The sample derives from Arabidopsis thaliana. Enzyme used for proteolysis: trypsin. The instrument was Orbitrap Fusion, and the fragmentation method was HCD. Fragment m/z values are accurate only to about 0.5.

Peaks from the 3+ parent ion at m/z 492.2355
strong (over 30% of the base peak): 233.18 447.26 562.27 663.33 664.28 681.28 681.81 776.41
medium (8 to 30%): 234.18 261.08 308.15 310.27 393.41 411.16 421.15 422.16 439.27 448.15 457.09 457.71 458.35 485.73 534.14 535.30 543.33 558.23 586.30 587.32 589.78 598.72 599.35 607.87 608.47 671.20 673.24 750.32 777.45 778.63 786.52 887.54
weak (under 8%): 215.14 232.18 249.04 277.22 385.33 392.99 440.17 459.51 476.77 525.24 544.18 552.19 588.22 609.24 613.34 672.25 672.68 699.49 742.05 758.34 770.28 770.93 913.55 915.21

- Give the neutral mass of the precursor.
  The m/z less the proton mass (1.00728), all multiplied by 3, is 1473.685 Da.

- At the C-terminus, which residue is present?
  Residue: arginine (R).

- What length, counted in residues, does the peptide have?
  Length: 13 residues.

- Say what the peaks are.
  232.18 y2, 447.26 y4, 663.33 y6, 776.41 y7, 485.73 y9++, 543.33 y10++, 607.87 y11++, 681.28 y12++, 261.08 b2, 558.23 b10++, 215.14 y2-NH3, 476.77 y9-H2O++, 613.34 b11-H2O++, 233.18 a2, 457.09 b8++ or y8++, 562.27 y5 or b5, 448.15 y4 isotope, 664.28 y6 isotope, 777.45 y7 isotope

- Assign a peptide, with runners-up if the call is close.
  LFEDGHLTDSQGR
How sure: high, 99%

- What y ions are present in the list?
  y2, y4, y6, y7, y9, y10, y11 and y12.

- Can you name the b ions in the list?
  b2 and b10.

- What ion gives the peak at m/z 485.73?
  m/z 485.73, ion y9++, the last 9 residues (GHLTDSQGR), charge 2+.

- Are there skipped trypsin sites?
  No missed cleavages.